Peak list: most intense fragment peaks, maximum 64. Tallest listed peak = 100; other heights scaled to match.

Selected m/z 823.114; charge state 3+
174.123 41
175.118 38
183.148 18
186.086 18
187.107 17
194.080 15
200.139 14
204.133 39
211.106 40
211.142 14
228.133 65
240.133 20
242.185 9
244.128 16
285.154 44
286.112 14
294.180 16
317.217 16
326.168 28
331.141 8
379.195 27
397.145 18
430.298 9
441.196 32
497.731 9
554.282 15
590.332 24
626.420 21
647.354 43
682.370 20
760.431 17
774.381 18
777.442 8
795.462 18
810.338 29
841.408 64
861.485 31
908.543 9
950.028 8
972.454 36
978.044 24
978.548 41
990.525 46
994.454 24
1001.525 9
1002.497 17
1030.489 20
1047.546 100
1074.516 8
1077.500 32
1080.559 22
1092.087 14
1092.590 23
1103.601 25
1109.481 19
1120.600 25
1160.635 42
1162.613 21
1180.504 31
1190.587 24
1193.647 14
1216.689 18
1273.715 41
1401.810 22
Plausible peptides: unidentified
Neutral mass: 2466.320 Da

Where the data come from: Sample species: Phaeodactylum tricornutum. Recorded for this sample: material: cells. Proteolysis: trypsin. Acquired on Q Exactive Plus.